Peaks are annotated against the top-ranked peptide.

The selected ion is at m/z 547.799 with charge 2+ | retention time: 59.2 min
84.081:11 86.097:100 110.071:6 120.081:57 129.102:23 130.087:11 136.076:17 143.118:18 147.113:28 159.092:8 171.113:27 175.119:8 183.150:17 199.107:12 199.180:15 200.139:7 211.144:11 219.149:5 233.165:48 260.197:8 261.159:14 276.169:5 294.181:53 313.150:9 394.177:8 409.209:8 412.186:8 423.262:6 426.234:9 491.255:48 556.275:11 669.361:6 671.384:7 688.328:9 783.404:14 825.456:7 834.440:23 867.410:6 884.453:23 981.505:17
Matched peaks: 84.081: imm(K-NH3), 86.097: imm(L/I), 120.081: imm(F), 129.102: y1-H2O, 130.087: y1-NH3, 147.113: y1, 171.113: int(PT-CO), 183.150: a2, 199.107: int(PT), 211.144: b2, 233.165: int(IF-CO), 261.159: int(IF), 276.169: y2-H2O, 294.181: y2, 313.150: int(PTN), 409.209: y3, 426.234: b4, 491.255: y8++, 556.275: y4, 669.361: y5, 688.328: int(PTNIFD), 783.404: y6, 884.453: y7, 981.505: y8
Suggested sequence: LPTNIFDFK, 0.99
Modified residues: none | Molecular formula: C53H79N11O14 | Calculated mass: 1093.5808 Da | Intensity explained: 79% | Backbone bonds with an ion: 8 of 8 | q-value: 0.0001 | Species: Psylliodes chrysocephalus | Order not shown by the fragments: none

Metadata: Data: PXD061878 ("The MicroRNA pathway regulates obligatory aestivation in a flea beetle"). The sample material stems from Psylliodes chrysocephalus. Proteolytic enzyme: trypsin. Fragmentation was carried out by HCD, with Q Exactive as the instrument.